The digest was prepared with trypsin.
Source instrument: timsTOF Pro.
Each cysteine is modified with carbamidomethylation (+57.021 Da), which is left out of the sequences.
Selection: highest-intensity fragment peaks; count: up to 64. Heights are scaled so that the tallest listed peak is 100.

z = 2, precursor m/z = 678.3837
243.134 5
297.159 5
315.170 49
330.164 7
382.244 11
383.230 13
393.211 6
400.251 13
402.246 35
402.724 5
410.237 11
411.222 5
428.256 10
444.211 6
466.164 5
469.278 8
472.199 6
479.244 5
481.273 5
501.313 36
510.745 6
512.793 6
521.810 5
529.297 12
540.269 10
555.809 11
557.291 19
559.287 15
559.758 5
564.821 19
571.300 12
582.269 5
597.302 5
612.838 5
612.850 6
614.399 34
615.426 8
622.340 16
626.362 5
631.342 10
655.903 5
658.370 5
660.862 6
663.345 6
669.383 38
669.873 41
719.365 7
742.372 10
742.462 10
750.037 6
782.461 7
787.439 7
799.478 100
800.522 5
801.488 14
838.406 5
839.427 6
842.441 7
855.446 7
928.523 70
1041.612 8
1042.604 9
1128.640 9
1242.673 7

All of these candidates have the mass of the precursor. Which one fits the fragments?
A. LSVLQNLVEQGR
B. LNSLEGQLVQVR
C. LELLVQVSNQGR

LNSLEGQLVQVR, candidate B.

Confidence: confident, 99%
Assigned peaks: y7 (799.478), y8 (928.523), b3 (315.170), prec-NH3²⁺ (669.873), prec-H2O²⁺ (669.383), y4 (501.313), y3 (402.246), y5 (614.399), y10²⁺ (564.821), b5 (557.291), a5 (529.297), y10-H2O²⁺ (555.809), b4-H2O (410.237), b7 (742.372), b5-NH3 (540.269), b4 (428.256), y6 (742.462), y10 (1128.640), int. QLVQ (469.278), y9 (1041.612), y11 (1242.673), int. SLE (330.164), b8 (855.446), y7-NH3 (782.461), y9-NH3²⁺ (512.793), int. NSLE (444.211), b4-NH3 (411.222), int. LE (243.134), b3-H2O (297.159), y11-H2O²⁺ (612.838)